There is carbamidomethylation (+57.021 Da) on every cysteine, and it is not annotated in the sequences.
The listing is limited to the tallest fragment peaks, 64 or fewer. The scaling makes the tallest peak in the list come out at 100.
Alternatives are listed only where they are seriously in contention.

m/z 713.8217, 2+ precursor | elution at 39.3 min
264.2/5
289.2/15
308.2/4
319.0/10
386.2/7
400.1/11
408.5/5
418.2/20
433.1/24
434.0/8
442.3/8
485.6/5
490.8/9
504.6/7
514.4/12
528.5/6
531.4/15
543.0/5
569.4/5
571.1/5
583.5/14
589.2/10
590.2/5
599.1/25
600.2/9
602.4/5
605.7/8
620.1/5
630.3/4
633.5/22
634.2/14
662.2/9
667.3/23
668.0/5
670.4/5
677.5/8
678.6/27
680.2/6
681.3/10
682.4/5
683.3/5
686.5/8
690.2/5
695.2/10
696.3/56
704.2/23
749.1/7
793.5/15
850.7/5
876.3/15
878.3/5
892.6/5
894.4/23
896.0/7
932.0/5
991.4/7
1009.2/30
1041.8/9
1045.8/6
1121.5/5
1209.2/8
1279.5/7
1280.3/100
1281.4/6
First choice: [-17.0265]-QNCFTDFIEAAK [very strong]
Modified residues: cyclisation to pyroglutamate on the N-terminus
Molecular formula: C63H91N15O21S
Precursor mass error: +3.8 ppm
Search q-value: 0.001
Source protein: Prolyl endopeptidase (Tb10.6k15.2520, Q38AG2)
Residues: 519-530
Species: Trypanosoma brucei
Order taken from the database: Q1-C3
Peak assignments:
* 289.2 = y3
* 418.2 = y4
* 531.4 = y5
* 678.6 = y6
* 793.5 = y7
* 894.4 = y8
* 386.2 = b3
* 634.2 = b5
* 749.1 = b6
* 1009.2 = b8
* 1280.3 = b11
* 400.1 = y4-H2O
* 514.4 = y5-NH3
* 878.3 = b7-H2O
* 991.4 = b8-H2O
* 1121.5 = b9-NH3
* 1281.4 = b11 M+1

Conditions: The specimen is from Trypanosoma brucei. Cell lysate passed over TbUMSBP2 affinity column; high-salt eluates separated by SDS-PAGE, bands excised and trypsin-digested; peptides analysed by LC-MS/MS on LTQ Orbitrap. The sample: material: cell lysate; treatment: affinity pull-down with TbUMSBP2 bait; extract: high-salt eluate, SDS-PAGE gel band, tryptic digest. Digestion was done with trypsin. Measured on LTQ Orbitrap (CID). Low-resolution MS/MS; allow 0.5 m/z on fragment masses.